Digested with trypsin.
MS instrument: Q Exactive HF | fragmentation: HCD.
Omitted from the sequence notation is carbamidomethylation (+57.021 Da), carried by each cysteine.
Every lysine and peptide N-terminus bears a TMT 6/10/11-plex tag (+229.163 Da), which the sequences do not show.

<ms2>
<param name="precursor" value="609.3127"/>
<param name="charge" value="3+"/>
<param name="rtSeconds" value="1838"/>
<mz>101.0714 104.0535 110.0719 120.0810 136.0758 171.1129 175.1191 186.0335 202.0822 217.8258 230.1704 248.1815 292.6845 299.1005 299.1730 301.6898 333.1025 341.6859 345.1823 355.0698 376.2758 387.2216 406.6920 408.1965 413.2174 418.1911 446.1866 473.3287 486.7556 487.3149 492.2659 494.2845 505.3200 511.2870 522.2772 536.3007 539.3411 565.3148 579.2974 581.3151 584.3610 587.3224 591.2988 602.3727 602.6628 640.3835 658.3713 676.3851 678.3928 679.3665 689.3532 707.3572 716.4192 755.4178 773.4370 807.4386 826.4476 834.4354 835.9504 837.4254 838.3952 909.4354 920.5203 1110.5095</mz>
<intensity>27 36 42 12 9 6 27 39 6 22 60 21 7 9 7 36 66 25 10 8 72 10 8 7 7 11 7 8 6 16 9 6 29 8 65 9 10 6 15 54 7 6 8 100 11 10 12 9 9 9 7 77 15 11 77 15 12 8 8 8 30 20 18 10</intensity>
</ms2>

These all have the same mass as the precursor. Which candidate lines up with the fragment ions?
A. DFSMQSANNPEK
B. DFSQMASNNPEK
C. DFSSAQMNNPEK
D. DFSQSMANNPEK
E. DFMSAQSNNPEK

B, that is, DFSQMASNNPEK. Matching b and y ions: 9 for A, 11 for B, 8 for C, 9 for D and 8 for E.

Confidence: confident
Annotated peaks: y_1 +K at 376.2758 | y_2 +E at 505.3200 | y_3 +P at 602.3727 | y_3++ at 301.6898 | y_4 +N at 716.4192 | b_2 +DF at 492.2659 | b_3 +S at 579.2974 | b_4 +Q at 707.3572 | b_5 +M at 838.3952 | b_6 +A at 909.4354 | b_8 +SN at 1110.5095 | y_3-H2O at 584.3610 | y_3-H2O++ at 292.6845 | b_4-H2O at 689.3532 | a_4 at 679.3665 | Imm-Q at 101.0714 | Imm-M at 104.0535 | Imm-F at 120.0810 | intact tag at 230.1704